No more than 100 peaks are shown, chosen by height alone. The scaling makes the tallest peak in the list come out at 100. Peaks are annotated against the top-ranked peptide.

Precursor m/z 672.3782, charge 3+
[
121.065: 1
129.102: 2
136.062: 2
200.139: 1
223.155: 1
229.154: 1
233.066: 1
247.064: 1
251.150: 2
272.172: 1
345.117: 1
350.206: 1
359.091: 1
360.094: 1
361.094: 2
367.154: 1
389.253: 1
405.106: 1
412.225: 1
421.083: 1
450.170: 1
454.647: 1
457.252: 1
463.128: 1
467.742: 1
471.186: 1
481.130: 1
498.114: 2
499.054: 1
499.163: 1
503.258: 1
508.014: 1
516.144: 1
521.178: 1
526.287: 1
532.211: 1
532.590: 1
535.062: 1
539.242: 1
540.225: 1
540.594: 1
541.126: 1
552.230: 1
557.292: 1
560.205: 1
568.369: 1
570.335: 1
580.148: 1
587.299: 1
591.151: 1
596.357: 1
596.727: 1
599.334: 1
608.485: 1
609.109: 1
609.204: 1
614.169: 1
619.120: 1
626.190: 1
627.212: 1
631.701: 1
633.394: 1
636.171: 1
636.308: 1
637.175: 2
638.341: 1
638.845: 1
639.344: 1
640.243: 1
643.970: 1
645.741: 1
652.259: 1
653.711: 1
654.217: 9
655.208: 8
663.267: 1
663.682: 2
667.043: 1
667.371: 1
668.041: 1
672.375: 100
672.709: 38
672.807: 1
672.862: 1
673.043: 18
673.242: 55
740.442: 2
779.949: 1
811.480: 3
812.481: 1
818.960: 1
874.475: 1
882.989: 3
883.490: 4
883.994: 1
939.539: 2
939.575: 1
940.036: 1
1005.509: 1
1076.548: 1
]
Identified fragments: y2 +PR at 272.172, y4 +GQ at 457.252, y5 +L at 570.335, y7 +GL at 740.442, y8 +A at 811.480, y9 +K at 939.575, y13^2 at 633.394, y16^2 +QNE at 818.960, y17^2 +Q at 882.989, y18^2 +I at 939.539, b2 +HI at 251.150, b8^2 at 467.742, b9 +A at 1005.509, b9^2 at 503.258, b10 +A at 1076.548, b12^2 +KA at 638.341, y17-NH3^2 at 874.475, a2 at 223.155, precursor^3 at 672.375, b12^2 isotope at 638.845, b12^2 2nd isotope at 639.344, precursor^3 isotope at 672.709, precursor^3 2nd isotope at 673.043, y8 isotope at 812.481, y17^2 isotope at 883.490, y17^2 2nd isotope at 883.994, y18^2 isotope at 940.036
Matches:
  HIQQNEALAAKAGLLGQPR (0.99)
PTMs: none; Calculated mass: 2014.1072 Da; Mass error: +2.8 ppm; Bond coverage: 12 of 18; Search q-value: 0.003; Species: Homo sapiens; Measured neutral mass: 2014.113 Da; Residues the ladder does not order: Q4-E6, A7-L8, G13-L14, G16-Q17, P18-R19

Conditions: The sample derives from Homo sapiens. Sample details: strain: A375; material: melanoma cells; genotype: wild type; extract: MHC class I immunopeptides (mild acid elution); method: Orbitrap Astral, data dependent acquisition. Enzyme field: none; sample not digested. Ion dissociation was performed by HCD.